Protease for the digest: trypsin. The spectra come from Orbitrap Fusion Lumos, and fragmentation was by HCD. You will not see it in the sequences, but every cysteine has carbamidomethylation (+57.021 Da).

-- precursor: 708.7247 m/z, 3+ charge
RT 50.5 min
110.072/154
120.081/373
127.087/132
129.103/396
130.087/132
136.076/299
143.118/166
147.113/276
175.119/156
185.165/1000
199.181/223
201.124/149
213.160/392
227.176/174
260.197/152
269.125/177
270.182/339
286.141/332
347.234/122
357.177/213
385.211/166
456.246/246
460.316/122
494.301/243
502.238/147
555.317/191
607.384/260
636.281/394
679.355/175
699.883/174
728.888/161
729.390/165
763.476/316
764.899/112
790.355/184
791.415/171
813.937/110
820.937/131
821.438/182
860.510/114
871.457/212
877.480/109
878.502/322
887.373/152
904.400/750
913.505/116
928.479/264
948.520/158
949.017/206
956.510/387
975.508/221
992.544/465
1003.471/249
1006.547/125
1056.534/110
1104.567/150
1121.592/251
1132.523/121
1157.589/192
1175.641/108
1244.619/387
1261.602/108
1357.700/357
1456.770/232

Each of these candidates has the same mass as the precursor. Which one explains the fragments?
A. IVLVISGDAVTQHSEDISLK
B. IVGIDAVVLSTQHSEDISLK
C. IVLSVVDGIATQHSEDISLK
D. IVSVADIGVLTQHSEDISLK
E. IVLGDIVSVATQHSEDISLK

B: IVGIDAVVLSTQHSEDISLK.

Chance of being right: 0.99
Assignments: 110.072 -> immonium H | 129.103 -> y1-18 | 130.087 -> y1-17 | 147.113 -> y1 | 185.165 -> a2 | 213.160 -> b2 | 260.197 -> y2 | 270.182 -> b3 | 286.141 -> int(GID) | 347.234 -> y3 | 357.177 -> int(GIDA) | 385.211 -> int(VGID) | 460.316 -> y4 | 679.355 -> y12^2 | 728.888 -> y13^2 | 729.390 -> y13^2 iso1 | 791.415 -> y7 | 813.937 -> y15^2 | 871.457 -> y16^2 | 928.479 -> y8 | 956.510 -> y18^2 | 1056.534 -> y9 | 1157.589 -> y10 | 1244.619 -> y11 | 1357.700 -> y12 | 1456.770 -> y13